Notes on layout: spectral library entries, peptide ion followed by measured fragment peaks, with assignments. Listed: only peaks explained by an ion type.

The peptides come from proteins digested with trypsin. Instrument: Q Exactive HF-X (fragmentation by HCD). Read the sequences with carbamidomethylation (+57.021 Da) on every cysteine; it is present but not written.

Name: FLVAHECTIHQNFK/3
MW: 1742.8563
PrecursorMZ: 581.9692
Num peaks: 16
110.073 382 Imm-H
120.083 999 Imm-F
129.104 440 y1-H2O
130.088 122 y1-NH3
147.115 242 y1
233.168 809 a2
261.163 384 b2
308.176 91 int(VAH)
495.248 154 y12³⁺
657.316 320 y10²⁺
673.352 200 y5
692.833 321 y11²⁺
742.368 376 y12²⁺
798.910 93 y13²⁺
1047.510 110 y8
1176.558 138 y9
Estimated probability: 99%

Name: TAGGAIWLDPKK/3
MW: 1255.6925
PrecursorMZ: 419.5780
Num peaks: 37
101.073 188 int(AG-CO)
129.068 53 int(AG)
129.104 287 y1-H2O
130.088 79 y1-NH3
145.099 999 a2
147.115 144 y1
155.083 37 b2-H2O
159.094 485 Imm-W
173.094 323 b2
186.090 294 int(AGG)
186.637 67 y3²⁺
212.104 37 b3-H2O
226.158 387 int(PK)
257.128 136 int(AGGA)
269.129 43 b4-H2O
272.180 79 int(IW-CO)
275.212 77 y2
299.176 101 int(GGAI)
300.174 80 int(IW)
330.180 34 a5
340.166 159 b5-H2O
341.188 50 int(DPK)
354.255 63 y3-H2O
358.177 143 b5
372.265 958 y3
385.220 39 y6-NH3²⁺
393.735 41 y6²⁺
415.202 36 int(WLD)
443.268 37 a6
450.282 40 y7²⁺
453.251 72 b6-H2O
471.261 47 b6
487.294 190 y4
542.819 51 y10²⁺
600.380 318 y5
786.461 574 y6
899.548 90 y7
Estimated probability: 99%

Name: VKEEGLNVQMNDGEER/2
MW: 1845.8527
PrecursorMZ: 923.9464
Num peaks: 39
175.122 287 y1
228.174 558 b2
240.138 73 int(KE-H2O)
258.149 104 int(KE)
304.166 383 y2
339.206 122 b3-H2O
357.218 298 b3
369.184 86 int(KEE-H2O)
387.194 91 int(KEE)
486.261 258 b4
490.232 881 y4
543.283 82 b5
605.258 127 y5
628.376 101 a6
638.360 73 b6-H2O
656.371 283 b6
719.304 321 y6
753.385 114 b7-NH3
770.411 215 b7
841.494 73 a8
850.347 585 y7
852.459 82 b8-NH3
869.486 327 b8
874.413 502 y15²⁺
914.945 300 parent-H2O²⁺
915.435 680 parent-NH3²⁺
960.401 104 y8-H2O
961.384 201 y8-NH3
978.407 999 y8
997.538 156 b9
1077.476 502 y9
1128.592 99 b10
1191.521 835 y10
1357.657 220 b12
1361.631 643 y12
1490.679 375 y13
1543.717 77 b14
1602.706 74 y14-NH3
1619.718 477 y14
Estimated probability: 99%